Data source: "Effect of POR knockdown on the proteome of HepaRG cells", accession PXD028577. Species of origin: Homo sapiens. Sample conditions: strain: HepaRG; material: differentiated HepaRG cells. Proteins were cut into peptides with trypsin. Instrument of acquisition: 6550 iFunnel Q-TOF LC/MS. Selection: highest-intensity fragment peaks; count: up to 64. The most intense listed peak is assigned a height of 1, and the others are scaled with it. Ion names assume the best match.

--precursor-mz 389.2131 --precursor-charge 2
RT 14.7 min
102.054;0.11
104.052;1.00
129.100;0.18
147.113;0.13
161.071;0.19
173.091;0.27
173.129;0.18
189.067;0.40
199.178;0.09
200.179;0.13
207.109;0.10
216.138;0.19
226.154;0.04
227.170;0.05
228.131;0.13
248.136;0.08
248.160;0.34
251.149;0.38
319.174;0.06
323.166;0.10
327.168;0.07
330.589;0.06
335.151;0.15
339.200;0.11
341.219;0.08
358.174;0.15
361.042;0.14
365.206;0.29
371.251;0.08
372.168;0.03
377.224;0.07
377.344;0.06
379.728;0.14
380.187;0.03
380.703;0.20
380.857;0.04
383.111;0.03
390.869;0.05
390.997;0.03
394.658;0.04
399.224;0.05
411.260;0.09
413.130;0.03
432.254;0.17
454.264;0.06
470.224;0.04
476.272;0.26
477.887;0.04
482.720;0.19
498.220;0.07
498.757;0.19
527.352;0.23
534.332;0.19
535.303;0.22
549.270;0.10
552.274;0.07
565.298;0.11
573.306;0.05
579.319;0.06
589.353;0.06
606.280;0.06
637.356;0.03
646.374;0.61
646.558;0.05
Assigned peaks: 102.054 imm. E | 104.052 imm. M | 147.113 y1 | 161.071 a2 | 189.067 b2 | 248.160 y2 | 380.703 p-NH3++ | 399.224 int GLVE | 476.272 y4 | 589.353 y5 | 646.374 y6
Likeliest peptide: MGLVETK - very strong
Modified residues: none
Calculated monoisotopic mass: 776.4102 Da
Intensity explained: 37%
Bond coverage: 5 of 6
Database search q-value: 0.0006
Protein: Methylglutaconyl-CoA hydratase, mitochondrial (AUH, Q13825)
Position in protein: 205-211
Observed mass: 776.412 Da
Residues whose order the peaks leave open: V4-E5